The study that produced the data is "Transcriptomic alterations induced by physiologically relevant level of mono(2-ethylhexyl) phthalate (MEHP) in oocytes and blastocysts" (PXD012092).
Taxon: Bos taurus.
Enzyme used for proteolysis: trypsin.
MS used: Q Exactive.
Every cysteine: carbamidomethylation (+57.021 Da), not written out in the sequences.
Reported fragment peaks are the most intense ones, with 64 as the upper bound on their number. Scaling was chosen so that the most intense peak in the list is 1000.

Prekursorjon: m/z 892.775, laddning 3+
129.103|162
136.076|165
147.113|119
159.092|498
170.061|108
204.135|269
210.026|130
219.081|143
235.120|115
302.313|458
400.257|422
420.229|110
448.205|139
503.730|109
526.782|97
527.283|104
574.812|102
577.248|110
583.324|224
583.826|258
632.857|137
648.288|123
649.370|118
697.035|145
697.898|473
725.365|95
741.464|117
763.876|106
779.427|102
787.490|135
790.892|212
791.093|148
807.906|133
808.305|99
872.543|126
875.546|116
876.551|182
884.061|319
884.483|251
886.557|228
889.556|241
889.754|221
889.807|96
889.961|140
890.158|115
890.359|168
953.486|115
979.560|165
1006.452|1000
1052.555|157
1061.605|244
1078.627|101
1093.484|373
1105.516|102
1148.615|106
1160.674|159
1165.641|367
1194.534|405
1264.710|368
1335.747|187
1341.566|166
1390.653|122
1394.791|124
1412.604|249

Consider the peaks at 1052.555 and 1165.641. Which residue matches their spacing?
The match is leucine or isoleucine (L/I): gap 113.086, residue mass 113.084.

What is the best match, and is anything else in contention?
WPLSRPTDVLVAM[Oxidation]TSPNFAEDEGK
Probability: 0.99
Runners-up: nothing close

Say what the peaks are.
129.103 (y(1)-H2O), 147.113 (y(1)), 159.092 (immonium W), 204.135 (y(2)), 219.081 (int. AM[Oxidation]), 448.205 (y(4)), 503.730 (y(9)²⁺), 526.782 (b(9)²⁺), 527.283 (b(9)²⁺ M+1), 574.812 (b(10)-NH3²⁺), 577.248 (y(5)), 583.324 (b(10)²⁺), 583.826 (b(10)²⁺ M+1), 632.857 (b(11)²⁺), 648.288 (y(6)), 953.486 (b(8)), 1006.452 (y(9)), 1052.555 (b(9)), 1093.484 (y(10)), 1148.615 (b(10)-NH3), 1165.641 (b(10)), 1194.534 (y(11)), 1264.710 (b(11)), 1335.747 (b(12)), 1341.566 (y(12)), 1412.604 (y(13))

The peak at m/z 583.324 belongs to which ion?
Ion b(10)²⁺ is the peak at m/z 583.324: the first 10 residues (WPLSRPTDVL), charge 2+.